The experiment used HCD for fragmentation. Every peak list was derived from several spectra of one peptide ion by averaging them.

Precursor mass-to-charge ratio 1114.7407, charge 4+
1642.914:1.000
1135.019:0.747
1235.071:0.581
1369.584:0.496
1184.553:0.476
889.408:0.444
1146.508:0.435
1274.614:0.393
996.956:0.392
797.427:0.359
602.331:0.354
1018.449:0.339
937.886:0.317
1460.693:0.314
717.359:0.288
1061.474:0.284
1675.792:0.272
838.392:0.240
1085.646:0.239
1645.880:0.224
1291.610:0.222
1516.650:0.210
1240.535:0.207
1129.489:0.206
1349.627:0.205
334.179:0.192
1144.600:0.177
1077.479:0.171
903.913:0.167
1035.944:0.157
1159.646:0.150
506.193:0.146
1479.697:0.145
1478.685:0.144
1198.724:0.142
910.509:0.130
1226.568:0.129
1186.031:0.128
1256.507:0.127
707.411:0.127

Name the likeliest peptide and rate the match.
IGYYAQDHEYEFENDLTVFEWMSQWKQEGDDEQAVR
Probability correct: 0.99

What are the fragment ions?
m/z 334.179: b3
m/z 506.193: int. FEND
m/z 602.331: y5
m/z 717.359: y6
m/z 838.392: y14²⁺
m/z 889.408: y8
m/z 903.913: y15²⁺
m/z 937.886: b15²⁺
m/z 996.956: y16²⁺
m/z 1018.449: y9
m/z 1035.944: b17-H2O²⁺
m/z 1061.474: y17²⁺
m/z 1077.479: b9
m/z 1129.489: y10-NH3
m/z 1135.019: y18²⁺
m/z 1146.508: y10
m/z 1184.553: y19²⁺
m/z 1226.568: y20-NH3²⁺
m/z 1235.071: y20²⁺
m/z 1240.535: b10
m/z 1274.614: y11
m/z 1291.610: y21²⁺
m/z 1369.584: b11
m/z 1460.693: y12
m/z 1516.650: b12
m/z 1675.792: y14